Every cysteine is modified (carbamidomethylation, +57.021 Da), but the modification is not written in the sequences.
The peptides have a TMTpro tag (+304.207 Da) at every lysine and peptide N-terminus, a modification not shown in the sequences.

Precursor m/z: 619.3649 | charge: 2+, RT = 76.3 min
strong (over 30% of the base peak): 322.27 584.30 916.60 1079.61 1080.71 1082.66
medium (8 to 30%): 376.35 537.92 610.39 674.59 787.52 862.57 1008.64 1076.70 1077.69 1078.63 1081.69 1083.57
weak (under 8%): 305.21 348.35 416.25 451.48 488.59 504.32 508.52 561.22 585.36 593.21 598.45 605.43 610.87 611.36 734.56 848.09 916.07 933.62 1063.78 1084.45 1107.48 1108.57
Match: AQGLIEFR
ID confidence: firm
Modified residues: only the fixed ones | Elemental formula: C50[13C]7H93N13[15N]2O15 | Monoisotopic mass: 1236.7151 Da | Mass error: +0.1 ppm | Matched intensity: 38% | Measured neutral mass: 1236.715 Da | Peptide ends: one end was not made by the enzyme | Stretches of unproven order: G3-L4
Peaks accounted for:
305.21	y2-NH3
322.27	y2
348.35	a1
376.35	b1
451.48	y3
504.32	b2
610.39	prec-H2O++
674.59	b4
734.56	y6
787.52	b5
862.57	y7
916.60	b6
1063.78	b7

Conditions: This one is from Mus musculus. Sample details: material: retina; mixed conditions: nine mouse strains at 4, 12 and 18 months, both sexes, plus pooled carrier channel. The protein sample was treated with trypsin for digestion. The peptide ions were fragmented by CID; the mass spectrometer was Orbitrap Eclipse. Fragment masses are of low resolution, good to about 0.5 m/z.